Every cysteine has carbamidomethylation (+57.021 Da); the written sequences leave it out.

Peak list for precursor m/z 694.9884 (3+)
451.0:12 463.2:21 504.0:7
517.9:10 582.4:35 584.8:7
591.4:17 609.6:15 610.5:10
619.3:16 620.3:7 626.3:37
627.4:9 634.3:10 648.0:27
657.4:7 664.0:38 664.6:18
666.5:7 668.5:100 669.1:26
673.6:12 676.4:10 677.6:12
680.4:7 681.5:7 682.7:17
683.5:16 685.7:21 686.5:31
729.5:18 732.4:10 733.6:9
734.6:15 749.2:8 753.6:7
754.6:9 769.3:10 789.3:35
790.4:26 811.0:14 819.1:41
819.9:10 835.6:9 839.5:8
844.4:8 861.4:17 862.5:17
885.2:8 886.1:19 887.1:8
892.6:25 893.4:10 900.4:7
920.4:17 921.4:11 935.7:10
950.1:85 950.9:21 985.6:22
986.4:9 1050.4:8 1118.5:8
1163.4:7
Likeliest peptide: IADFGLCKEEMYYGASTK [99%]
Intensity explained: 39%
Cleavages seen: 11 of 17
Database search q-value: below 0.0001
Observed mass: 2081.943 Da
Stretches of unproven order: L6-E9, A15-K18
Fragment assignments: 950.1: y16 2+ | 819.1: y14 2+ | 626.3: y6 | 582.4: b10 2+ | 789.3: y7 | 648.0: b11 2+ | 892.6: y15 2+ | 985.6: y17 2+ | 463.2: y5 | 729.5: b12 2+ | 920.4: y8 | 811.0: b13 2+ | 921.4: y8 isotope | 517.9: b9 2+ | 627.4: y6 isotope | 839.5: b14 2+ | 1163.4: b10 | 504.0: b5 | 657.4: y17 3+

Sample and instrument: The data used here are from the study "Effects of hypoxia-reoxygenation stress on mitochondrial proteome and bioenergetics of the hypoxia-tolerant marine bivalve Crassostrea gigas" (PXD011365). Material from Magallana gigas was analysed. The sample: material: gill mitochondria; extract: phosphoprotein-enriched mitochondrial proteins. The digestion used trypsin. Fragment masses are of low resolution, good to about 0.5 m/z.